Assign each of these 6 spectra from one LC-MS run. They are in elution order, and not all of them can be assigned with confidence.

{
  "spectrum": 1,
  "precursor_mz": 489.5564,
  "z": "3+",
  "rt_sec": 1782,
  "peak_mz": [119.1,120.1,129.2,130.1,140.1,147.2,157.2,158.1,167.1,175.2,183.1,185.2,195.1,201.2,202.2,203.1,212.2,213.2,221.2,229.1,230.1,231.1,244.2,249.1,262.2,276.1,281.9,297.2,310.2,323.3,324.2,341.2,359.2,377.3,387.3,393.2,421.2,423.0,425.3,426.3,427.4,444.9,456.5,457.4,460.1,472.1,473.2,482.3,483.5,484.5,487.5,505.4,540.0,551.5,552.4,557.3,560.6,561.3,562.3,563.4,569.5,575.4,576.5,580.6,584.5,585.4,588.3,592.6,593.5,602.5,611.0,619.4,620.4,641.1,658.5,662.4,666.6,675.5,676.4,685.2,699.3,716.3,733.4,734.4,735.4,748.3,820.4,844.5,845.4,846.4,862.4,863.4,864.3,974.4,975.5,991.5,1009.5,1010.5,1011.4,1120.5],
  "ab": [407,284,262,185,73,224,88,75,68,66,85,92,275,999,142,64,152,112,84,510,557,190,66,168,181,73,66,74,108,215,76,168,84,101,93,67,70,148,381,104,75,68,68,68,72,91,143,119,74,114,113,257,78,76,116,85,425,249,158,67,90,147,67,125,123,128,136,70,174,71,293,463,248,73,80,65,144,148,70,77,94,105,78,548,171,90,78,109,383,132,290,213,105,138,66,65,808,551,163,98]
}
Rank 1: VETQFQN[+0.9840]GHYDK [firm]
Chemical formula: C64H91N17O23
Protein's organism: Homo sapiens
Ions assigned: {"immonium F": 120.1, "y1-H2O": 129.2, "y1": 147.2, "a2": 201.2, "b2": 229.1, "y2-H2O": 244.2, "y2": 262.2, "y5^2": 310.2, "y3": 425.3, "y3 M+1": 426.3, "y8^2": 505.4, "y4": 562.3, "y4 M+1": 563.4, "y9^2": 569.5, "b5-NH3": 588.3, "y5": 619.4, "y5 M+1": 620.4, "b6": 733.4, "y6": 734.4, "y6 M+1": 735.4, "y7-NH3": 845.4, "y7-NH3 M+1": 846.4, "y7": 862.4, "y8-H2O": 991.5, "y8": 1009.5, "y8 M+1": 1010.5}

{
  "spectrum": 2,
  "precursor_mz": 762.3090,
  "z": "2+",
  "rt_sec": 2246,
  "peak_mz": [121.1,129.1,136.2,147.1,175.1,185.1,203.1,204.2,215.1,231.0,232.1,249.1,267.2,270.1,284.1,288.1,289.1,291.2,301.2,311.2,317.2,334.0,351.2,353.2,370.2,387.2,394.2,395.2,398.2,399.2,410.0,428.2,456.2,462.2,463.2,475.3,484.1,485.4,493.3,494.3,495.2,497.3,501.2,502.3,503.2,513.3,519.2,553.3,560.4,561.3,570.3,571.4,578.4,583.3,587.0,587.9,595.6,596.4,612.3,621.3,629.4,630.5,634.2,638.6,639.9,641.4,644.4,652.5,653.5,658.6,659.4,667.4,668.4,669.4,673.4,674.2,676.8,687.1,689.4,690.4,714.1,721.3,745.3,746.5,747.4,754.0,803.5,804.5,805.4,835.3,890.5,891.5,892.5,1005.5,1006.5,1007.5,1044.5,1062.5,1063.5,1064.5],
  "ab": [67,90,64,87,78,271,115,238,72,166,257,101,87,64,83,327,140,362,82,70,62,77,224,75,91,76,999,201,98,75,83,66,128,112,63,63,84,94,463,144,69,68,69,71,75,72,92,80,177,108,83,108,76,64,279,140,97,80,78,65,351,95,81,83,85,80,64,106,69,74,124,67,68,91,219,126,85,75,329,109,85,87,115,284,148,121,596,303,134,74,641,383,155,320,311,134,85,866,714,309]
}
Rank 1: unassigned

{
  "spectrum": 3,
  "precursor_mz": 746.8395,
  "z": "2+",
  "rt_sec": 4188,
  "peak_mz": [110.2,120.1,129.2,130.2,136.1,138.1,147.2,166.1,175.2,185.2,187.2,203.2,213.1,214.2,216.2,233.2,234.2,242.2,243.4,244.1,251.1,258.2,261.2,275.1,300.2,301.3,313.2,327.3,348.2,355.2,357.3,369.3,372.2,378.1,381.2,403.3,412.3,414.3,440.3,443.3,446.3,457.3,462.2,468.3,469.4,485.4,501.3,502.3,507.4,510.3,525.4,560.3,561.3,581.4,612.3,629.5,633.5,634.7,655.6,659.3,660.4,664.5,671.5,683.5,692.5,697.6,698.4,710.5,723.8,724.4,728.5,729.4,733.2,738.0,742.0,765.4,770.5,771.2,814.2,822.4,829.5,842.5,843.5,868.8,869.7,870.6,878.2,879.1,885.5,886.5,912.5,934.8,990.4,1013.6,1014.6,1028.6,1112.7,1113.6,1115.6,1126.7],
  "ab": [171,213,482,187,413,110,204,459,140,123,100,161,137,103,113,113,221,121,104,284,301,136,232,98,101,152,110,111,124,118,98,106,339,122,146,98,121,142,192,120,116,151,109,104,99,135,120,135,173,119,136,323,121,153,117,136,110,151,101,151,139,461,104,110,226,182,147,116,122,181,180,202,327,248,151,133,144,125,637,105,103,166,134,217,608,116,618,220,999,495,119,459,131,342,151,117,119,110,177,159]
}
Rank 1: [+27.9949]-HPDSSVNFAEFSK [good]
Chemical formula: C66H93N17O23
Protein's organism: Homo sapiens
Ions assigned: {"immonium H": 110.2, "immonium F": 120.1, "y1-H2O": 129.2, "a1": 138.1, "y1": 147.2, "b1": 166.1, "y2-H2O": 216.2, "y2": 234.2, "b3": 378.1, "y3": 381.2, "y4": 510.3, "y5": 581.4, "y12^2": 664.5, "y6": 728.5, "parent-H2O^2": 738.0, "b7": 765.4, "y7": 842.5, "b8": 912.5, "y9": 1028.6, "y10": 1115.6}

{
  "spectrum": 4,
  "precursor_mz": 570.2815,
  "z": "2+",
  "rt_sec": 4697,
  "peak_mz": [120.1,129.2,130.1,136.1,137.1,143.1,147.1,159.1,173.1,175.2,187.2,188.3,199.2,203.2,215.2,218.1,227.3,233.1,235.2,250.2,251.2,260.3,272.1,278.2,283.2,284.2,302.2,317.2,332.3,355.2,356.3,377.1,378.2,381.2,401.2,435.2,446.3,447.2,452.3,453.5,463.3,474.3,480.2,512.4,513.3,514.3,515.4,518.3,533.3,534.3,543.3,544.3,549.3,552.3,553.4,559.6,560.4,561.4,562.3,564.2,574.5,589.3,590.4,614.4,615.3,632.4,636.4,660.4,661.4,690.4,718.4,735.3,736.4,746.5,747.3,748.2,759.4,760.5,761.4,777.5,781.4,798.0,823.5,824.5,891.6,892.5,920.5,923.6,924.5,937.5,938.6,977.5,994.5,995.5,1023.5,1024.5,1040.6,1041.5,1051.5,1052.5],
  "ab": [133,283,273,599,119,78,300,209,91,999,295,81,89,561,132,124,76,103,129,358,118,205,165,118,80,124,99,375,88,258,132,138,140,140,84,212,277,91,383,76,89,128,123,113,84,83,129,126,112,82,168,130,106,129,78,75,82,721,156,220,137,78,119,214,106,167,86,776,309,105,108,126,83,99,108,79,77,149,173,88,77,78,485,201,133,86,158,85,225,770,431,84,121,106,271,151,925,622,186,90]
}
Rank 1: VCNYVS[+27.9949]WIK [tentative]
Ions assigned: {"y1-H2O": 129.2, "immonium Y": 136.1, "y1": 147.1, "immonium W": 159.1, "a2": 175.2, "b2": 203.2, "y2": 260.3, "b3": 317.2, "y3": 446.3, "y3 M+1": 447.2, "b4": 480.2, "y4-H2O": 543.3, "y5": 660.4, "y5 M+1": 661.4, "y6": 823.5, "y6 M+1": 824.5, "y7-NH3": 920.5, "y7": 937.5, "y7 M+1": 938.6, "y8-NH3": 1023.5, "y8-NH3 M+1": 1024.5, "y8": 1040.6, "y8 M+1": 1041.5}

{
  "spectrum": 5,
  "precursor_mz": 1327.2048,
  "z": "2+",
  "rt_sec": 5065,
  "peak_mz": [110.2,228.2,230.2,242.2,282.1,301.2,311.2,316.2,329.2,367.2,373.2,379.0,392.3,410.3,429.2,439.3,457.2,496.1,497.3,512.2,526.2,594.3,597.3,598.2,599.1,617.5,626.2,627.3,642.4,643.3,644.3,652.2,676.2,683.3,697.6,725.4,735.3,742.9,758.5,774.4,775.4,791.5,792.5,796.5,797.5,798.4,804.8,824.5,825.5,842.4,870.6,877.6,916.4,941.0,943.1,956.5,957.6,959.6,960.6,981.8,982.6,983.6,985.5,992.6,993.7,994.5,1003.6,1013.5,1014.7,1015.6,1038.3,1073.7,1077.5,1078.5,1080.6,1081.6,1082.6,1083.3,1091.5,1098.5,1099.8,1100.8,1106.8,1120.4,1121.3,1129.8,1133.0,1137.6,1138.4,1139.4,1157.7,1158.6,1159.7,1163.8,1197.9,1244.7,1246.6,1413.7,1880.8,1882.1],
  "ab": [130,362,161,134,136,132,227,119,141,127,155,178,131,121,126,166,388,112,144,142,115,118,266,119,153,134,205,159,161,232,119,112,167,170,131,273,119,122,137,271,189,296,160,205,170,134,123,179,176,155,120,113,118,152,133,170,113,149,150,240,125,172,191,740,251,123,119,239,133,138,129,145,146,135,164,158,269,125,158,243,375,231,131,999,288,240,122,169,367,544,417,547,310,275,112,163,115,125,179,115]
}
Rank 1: AIGSSPLGSGEGLLGLSPGPN[+0.9840]GHSHLLK [tentative]
Ions assigned: {"immonium H": 110.2, "b3": 242.2, "a4": 301.2, "b4-H2O": 311.2, "b4": 329.2, "y3": 373.2, "y5": 597.3, "y5 M+1": 598.2, "b7": 626.2, "b8": 683.3, "y7-NH3": 774.4, "y7": 791.5, "y7 M+1": 792.5, "b11": 956.5, "b11 M+1": 957.6, "a12 or y9-H2O": 985.5, "y9": 1003.6, "b12": 1013.5, "a13": 1098.5, "y11": 1157.7, "b26^2 or y25-H2O^2": 1197.9, "y12": 1244.7}

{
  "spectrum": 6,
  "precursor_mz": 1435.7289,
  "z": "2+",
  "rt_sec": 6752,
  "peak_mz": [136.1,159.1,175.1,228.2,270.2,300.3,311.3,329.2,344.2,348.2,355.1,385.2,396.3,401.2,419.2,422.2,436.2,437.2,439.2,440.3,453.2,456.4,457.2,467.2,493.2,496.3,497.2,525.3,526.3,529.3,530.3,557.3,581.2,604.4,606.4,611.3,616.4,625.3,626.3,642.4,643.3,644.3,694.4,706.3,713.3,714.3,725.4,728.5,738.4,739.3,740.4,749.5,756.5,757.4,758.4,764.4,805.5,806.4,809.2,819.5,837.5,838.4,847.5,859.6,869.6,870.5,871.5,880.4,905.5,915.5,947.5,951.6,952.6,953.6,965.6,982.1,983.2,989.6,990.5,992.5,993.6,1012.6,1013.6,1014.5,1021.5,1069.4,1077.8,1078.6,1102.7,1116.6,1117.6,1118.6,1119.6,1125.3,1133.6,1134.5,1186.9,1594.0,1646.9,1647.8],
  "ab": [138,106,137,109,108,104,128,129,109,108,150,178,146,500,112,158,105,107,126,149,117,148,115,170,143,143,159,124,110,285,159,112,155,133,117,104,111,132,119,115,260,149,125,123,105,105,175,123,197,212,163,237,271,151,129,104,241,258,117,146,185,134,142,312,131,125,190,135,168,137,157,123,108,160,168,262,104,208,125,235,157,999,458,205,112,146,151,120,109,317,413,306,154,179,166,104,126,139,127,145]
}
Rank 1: GSSPLGPAGLGAEEPAAGPQLPSWLQPER as its M+1 isotope [good]
Chemical formula: C127H197N35O41
Protein's organism: Homo sapiens
Ions assigned: {"immonium W": 159.1, "y1": 175.1, "b4": 329.2, "y3": 401.2, "y4": 529.3, "y5-NH3": 625.3, "y5": 642.4, "b9-H2O": 706.3, "b10-H2O": 819.5, "b10": 837.5, "y7": 915.5, "b12-H2O": 947.5, "b12": 965.6, "y8": 1012.6, "y8 M+1": 1013.6, "y15": 1646.9, "y15 M+1": 1647.8}

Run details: The sample comes from Homo sapiens. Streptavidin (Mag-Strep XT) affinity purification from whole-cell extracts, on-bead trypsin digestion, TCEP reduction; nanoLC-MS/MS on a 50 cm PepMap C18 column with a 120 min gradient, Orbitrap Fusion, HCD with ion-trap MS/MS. Digest: trypsin. The peptide ions were fragmented by HCD; the mass spectrometer was Orbitrap Fusion. Fragments were measured at unit resolution, so match them within 0.5 m/z.